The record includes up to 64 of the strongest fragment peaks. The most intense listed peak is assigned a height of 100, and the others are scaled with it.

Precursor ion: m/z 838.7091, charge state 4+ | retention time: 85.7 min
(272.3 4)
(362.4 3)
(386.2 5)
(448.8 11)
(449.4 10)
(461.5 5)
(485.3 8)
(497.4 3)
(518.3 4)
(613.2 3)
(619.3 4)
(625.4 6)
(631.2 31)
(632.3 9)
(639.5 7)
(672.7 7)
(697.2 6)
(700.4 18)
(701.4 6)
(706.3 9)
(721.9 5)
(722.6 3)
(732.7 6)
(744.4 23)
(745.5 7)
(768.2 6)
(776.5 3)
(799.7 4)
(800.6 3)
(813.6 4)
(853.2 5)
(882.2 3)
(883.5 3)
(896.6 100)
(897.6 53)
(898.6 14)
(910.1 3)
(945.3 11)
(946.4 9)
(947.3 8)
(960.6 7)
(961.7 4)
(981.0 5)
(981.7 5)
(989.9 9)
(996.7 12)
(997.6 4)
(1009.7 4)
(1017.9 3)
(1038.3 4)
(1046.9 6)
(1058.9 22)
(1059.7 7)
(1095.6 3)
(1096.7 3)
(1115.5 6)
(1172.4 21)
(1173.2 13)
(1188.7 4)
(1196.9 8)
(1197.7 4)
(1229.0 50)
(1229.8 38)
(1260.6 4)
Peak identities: {"y(2) +PR": 272.3, "y(3) +N": 386.2, "y(4) +V": 485.3, "y(6) +SQ": 700.4, "y(8) +PV": 896.6, "y(8) 2+": 448.8, "y(9) +I": 1009.7, "y(14) 2+": 768.2, "y(16) 2+ +DI": 882.2, "y(19) 2+ +TVE": 1046.9, "y(22) 2+ +GNE": 1196.9, "b(1) +(+304.21)-G": 362.4, "b(2) +V": 461.5, "b(3) +G": 518.3, "b(5) +II": 744.4, "b(7) +SE": 960.6, "b(10) +GNE": 1260.6, "b(14) 2+": 853.2, "b(16) 2+ +IA": 945.3, "b(18) 2+ +AR": 1058.9, "b(20) 2+ +LN": 1172.4, "b(21) 2+ +I": 1229.0, "b(6)-H2O": 813.6, "y(6) iso1": 701.4, "b(5) iso1": 745.5, "y(8) iso1": 897.6, "b(7) iso1": 961.7}
Best candidate: (+304.21)-GVGIISEGNETVEDIAARLNIPVSQVNPR - 99%
Molecular formula: C137[13C]7H243N42[15N]O48
Calculated mass: 3350.8101 Da
Backbone bonds with an ion: 17 of 28
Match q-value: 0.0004
Stretches of unproven order: S6-E7, G8-E10, T11-E13, A17-R18, L19-N20, P22-V23, S24-Q25, P28-R29

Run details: Source organism: Rattus rattus. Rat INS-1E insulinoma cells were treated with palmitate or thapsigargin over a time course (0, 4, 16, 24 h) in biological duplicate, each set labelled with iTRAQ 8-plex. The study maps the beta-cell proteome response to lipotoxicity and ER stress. Conditions of this sample: material: INS-1E insulinoma cells; strain: INS-1E. Proteins were cut into peptides with trypsin. Acquisition details: instrument LTQ Orbitrap Velos, fragmentation CID. Expect fragment mass errors of up to 0.5 m/z.